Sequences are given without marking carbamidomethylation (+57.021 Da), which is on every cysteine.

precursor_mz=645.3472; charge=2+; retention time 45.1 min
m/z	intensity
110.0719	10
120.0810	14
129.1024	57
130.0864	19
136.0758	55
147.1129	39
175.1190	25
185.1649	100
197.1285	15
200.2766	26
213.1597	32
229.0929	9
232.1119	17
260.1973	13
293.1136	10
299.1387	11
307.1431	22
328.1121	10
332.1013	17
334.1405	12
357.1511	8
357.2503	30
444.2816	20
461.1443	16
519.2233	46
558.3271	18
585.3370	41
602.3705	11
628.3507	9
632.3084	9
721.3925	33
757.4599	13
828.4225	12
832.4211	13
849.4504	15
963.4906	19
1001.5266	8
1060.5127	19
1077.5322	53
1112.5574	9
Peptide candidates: {"LVNNQYNSPLK": "high"}
PTMs: none; Elemental formula: C57H92N16O18; Precursor mass error: +1.8 ppm; Bonds covered: 9 of 10; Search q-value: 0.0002
Marked peaks: a(2) 185.1649 | y(1)-H2O 129.1024 | imm Y 136.0758 | y(9) 1077.5322 | y(1) 147.1129 | y(6) 721.3925 | b(2) 213.1597 | y(3) 357.2503 | y(4) 444.2816 | y(8) 963.4906 | y(9)-NH3 1060.5127 | y(1)-NH3 130.0864 | y(5) 558.3271 | y(7) 849.4504 | y(7)-NH3 832.4211 | y(2) 260.1973 | int. NN 229.0929 | int. NNQ 357.1511

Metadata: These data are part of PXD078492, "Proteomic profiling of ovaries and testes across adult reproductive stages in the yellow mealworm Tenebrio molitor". Taxon: Tenebrio molitor. Sample conditions: material: ovary; time: 1 days post-eclosion. The proteins were cleaved with trypsin. Fragment spectra were generated by HCD and measured on Q Exactive HF.